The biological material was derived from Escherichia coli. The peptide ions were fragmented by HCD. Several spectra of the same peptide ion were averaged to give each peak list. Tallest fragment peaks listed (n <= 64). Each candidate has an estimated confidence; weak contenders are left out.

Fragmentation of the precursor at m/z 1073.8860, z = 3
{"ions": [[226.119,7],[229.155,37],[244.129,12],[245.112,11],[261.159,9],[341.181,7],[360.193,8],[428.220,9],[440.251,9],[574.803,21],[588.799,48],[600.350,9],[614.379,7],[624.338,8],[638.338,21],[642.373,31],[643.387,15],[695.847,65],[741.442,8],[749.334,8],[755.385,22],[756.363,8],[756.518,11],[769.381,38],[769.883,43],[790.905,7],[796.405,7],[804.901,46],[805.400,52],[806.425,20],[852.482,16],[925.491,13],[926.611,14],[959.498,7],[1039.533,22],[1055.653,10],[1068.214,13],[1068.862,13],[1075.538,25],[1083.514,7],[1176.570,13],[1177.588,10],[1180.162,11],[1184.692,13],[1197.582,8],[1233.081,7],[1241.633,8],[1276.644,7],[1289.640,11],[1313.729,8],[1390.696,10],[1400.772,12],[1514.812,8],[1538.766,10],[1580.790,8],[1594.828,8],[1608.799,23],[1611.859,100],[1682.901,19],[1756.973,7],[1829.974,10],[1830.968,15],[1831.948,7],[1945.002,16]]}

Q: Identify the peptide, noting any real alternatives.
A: {"RWVSLPGEGGHVDFAPNSEEEGIILEILR": "almost certain"}

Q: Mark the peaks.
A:
| m/z | ion |
|---|---|
| 588.799 | b_11++ |
| 614.379 | a_5 |
| 638.338 | b_12++ |
| 642.373 | b_5 |
| 643.387 | b_5 M+1 |
| 695.847 | b_13++ |
| 769.381 | b_14++ |
| 769.883 | b_14++ M+1 |
| 804.901 | b_15++ |
| 805.400 | b_15++ M+1 |
| 806.425 | y_14++ |
| 925.491 | b_8 |
| 926.611 | y_8 |
| 1039.533 | b_10 |
| 1055.653 | y_9 |
| 1068.214 | precursor-NH3+++ |
| 1184.692 | y_10 |
| 1289.640 | y_24++ |
| 1313.729 | y_11 |
| 1390.696 | b_13 |
| 1400.772 | y_12 |
| 1514.812 | y_13 |
| 1580.790 | a_15 |
| 1594.828 | y_14-NH3 |
| 1608.799 | b_15 |
| 1611.859 | y_14 |
| 1682.901 | y_15 |
| 1829.974 | y_16 |
| 1830.968 | y_16 M+1 |
| 1831.948 | y_16 M+2 |
| 1945.002 | y_17 |

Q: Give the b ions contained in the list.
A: b5, b8, b10, b11, b12, b13, b14 and b15.

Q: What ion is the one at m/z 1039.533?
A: m/z 1039.533 is identified as b_10, representing the first 10 residues (RWVSLPGEGG), charge 1+.

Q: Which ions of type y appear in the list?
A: y8, y9, y10, y11, y12, y13, y14, y15, y16, y17 and y24.